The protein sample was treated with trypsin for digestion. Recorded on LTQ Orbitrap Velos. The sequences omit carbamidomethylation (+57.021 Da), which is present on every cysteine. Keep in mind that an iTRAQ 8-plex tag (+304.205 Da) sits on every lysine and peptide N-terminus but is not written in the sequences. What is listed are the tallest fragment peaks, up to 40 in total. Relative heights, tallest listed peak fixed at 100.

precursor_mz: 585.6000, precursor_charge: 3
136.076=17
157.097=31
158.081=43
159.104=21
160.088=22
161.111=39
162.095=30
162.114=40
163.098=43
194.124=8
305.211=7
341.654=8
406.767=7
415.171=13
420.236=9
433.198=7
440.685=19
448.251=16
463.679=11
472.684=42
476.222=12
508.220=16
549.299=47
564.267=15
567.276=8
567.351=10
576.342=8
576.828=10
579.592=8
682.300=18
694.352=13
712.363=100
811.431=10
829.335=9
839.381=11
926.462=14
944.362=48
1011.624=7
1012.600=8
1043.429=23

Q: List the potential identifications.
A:
1. DM[+15.9949]DM[+15.9949]DVYTTATR	high

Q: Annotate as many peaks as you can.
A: 448.251 -> y4, 549.299 -> y5, 712.363 -> y6, 811.431 -> y7, 926.462 -> y8, 420.236 -> b1, 567.276 -> b2, 682.300 -> b3, 829.335 -> b4, 944.362 -> b5, 1043.429 -> b6, 694.352 -> y6-H2O, 564.267 -> p-CH4SO³⁺, 579.592 -> p-H2O³⁺, 136.076 -> immonium Y, 305.211 -> intact tag

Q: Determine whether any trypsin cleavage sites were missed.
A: Missed sites: 0.